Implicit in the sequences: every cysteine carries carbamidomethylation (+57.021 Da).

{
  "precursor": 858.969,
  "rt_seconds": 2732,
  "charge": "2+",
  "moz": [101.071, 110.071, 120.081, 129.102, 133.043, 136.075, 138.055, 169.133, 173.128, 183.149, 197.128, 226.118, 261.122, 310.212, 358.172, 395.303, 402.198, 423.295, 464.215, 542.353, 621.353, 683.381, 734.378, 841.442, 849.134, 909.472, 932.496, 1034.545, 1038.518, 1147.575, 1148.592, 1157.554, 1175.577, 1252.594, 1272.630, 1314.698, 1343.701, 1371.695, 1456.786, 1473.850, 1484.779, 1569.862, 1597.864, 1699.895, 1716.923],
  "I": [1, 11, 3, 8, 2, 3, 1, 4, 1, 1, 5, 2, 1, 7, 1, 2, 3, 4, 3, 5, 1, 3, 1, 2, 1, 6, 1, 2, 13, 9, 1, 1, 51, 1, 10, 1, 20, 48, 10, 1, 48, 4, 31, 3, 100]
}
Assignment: NELRVAPEEHPVLLT
Probability: 0.99
Modified residues: none; Calculated monoisotopic mass: 1715.9206 Da; Bond coverage: 8 of 14; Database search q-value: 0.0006; Stretches of unproven order: N1-A6, P7-E8
Assignments: precursor = 1716.923, b10 = 1175.577, b13 = 1484.779, b12 = 1371.695, b14 = 1597.864, a12 = 1343.701, b9 = 1038.518, immonium H = 110.071, b11 = 1272.630, a13 = 1456.786, a10 = 1147.575, PVL internal = 310.212, b8 = 909.472, y5 = 542.353, PV internal = 197.128, PV-CO internal = 169.133, a14 = 1569.862, PVLL internal = 423.295, b6 = 683.381, y9 = 1034.545, b13-NH3++ = 734.378

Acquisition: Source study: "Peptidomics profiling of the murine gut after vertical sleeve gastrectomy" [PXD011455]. Source species: Mus musculus. Sample conditions: extract: 80% acetonitrile supernatant, HLB solid phase extraction, reduced and alkylated peptides. Digestion protocol: none (no protease). The instrument was Q Exactive.